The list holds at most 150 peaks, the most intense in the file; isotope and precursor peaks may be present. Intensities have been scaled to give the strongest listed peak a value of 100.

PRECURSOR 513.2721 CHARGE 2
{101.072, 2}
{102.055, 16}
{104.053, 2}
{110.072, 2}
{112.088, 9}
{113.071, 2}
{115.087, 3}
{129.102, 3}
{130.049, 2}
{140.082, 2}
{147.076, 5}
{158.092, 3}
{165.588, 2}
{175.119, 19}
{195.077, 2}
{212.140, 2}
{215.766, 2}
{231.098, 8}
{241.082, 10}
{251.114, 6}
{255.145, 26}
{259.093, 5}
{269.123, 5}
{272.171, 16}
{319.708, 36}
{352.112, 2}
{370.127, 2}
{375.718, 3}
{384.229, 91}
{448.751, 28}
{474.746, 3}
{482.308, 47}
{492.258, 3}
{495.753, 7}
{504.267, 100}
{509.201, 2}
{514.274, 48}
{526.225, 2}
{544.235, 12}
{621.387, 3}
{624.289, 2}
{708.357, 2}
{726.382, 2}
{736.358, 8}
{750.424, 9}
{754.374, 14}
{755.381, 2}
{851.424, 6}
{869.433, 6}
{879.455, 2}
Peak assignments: 175.119 is y1 +R, 272.171 is y2 +P, 482.308 is y4 +PL, 319.708 is y5 2+ +R, 384.229 is y6 2+ +E, 448.751 is y7 2+ +E, 259.093 is b2 +EE, 544.235 is b4 +ER, 754.374 is b6 +PL, 851.424 is b7 +P, 158.092 is y1-NH3, 255.145 is y2-NH3, 621.387 is y5-NH3, 750.424 is y6-NH3, 375.718 is y6-NH3 2+, 241.082 is b2-H2O, 370.127 is b3-H2O, 526.225 is b4-H2O, 736.358 is b6-H2O, 102.055 is a1, 231.098 is a2, 726.382 is a6, 504.267 is precursor-H2O 2+, 112.088 is immonium R-NH3, 755.381 is b6 iso1
ID: EEERPLPR (secure, 99%)
Mods: none; Formula: C43H72N14O15; Matched intensity: 80%; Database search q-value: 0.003; Protein: Potassium voltage-gated channel subfamily A member 3 (Kcna3, P16390); Position in protein: 159-166; Measured neutral mass: 1024.530 Da

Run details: organism=Mus musculus. Recorded for this sample: material: brain. Proteins were cut into peptides with trypsin. Measured on Q Exactive.